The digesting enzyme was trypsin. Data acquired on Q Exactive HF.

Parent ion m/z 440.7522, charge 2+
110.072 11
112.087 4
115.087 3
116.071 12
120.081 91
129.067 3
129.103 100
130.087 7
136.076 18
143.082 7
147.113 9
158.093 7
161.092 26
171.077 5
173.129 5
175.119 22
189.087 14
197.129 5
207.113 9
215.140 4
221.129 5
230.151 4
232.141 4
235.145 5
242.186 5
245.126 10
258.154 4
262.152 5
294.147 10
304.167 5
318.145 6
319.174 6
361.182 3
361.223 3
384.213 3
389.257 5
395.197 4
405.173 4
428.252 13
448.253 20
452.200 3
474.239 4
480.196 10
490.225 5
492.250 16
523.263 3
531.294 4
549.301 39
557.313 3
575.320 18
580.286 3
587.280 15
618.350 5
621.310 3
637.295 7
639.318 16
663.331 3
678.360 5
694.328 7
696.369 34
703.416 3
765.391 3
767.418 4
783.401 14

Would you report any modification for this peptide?
Yes, it bears oxidation on M6.

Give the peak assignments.
147.113 (y1 +K), 294.147 (y2 +M(ox)), 395.197 (y3 +T), 492.250 (y4 +P), 639.318 (y5 +F), 767.418 (y6 +K), 384.213 (y6++), 242.186 (b2 +IK), 389.257 (b3 +F), 129.103 (y1-H2O), 130.087 (y1-NH3), 230.151 (y2-CH4SO), 428.252 (y4-CH4SO), 474.239 (y4-H2O), 575.320 (y5-CH4SO), 621.310 (y5-H2O), 703.416 (y6-CH4SO), 235.145 (b4-NH3++), 120.081 (imm(F))

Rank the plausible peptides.
IKFPTM(ox)K (confidence 99%)